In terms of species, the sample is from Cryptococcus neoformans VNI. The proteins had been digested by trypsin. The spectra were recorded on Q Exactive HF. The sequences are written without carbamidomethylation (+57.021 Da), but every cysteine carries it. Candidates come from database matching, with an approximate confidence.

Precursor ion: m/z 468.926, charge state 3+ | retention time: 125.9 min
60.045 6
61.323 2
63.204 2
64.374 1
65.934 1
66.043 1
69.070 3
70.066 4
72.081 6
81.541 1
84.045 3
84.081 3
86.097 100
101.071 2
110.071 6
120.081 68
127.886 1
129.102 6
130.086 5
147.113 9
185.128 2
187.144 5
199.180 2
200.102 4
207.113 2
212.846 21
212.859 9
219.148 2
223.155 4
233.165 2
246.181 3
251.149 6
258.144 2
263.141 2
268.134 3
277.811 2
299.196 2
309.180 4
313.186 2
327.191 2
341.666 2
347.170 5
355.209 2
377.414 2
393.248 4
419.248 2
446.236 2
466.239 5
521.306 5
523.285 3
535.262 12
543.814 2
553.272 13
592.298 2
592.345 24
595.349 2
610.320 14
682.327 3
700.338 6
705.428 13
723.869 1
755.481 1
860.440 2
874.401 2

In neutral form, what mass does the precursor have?
Neutral mass = 3 × (m/z − 1.00728) = 1403.756 Da.

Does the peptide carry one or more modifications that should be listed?
No modifications to list.

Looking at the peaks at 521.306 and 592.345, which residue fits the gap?
The match is alanine (A): gap 71.039, residue mass 71.037.

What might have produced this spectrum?
HISQSFIAQFVK, 99%

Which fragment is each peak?
imm S at 60.05 | imm V at 72.08 | imm Q-NH3 at 84.05 | imm K-NH3 at 84.08 | imm L/I at 86.10 | imm Q at 101.07 | imm H at 110.07 | imm F at 120.08 | y1-H2O at 129.10 | y1-NH3 at 130.09 | y1 at 147.11 | int IA at 185.13 | int AQ at 200.10 | a2 at 223.16 | y2 at 246.18 | b2 at 251.15 | b5-H2O++ at 268.13 | int IAQ at 313.19 | b6-H2O++ at 341.67 | int AQF at 347.17 | y3 at 393.25 | int AQFV at 446.24 | b4 at 466.24 | y4 at 521.31 | b5-H2O at 535.26 | b5 at 553.27 | y5 at 592.35 | b6-H2O at 682.33 | b6 at 700.34 | y6 at 705.43

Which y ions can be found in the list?
y1, y2, y3, y4, y5 and y6.

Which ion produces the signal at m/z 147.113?
That's y1 at m/z 147.113, in other words the last residue (K), charge 1+.

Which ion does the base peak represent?
Ion: imm L/I. m/z: 86.097. Corresponds to the immonium ion of leucine or isoleucine.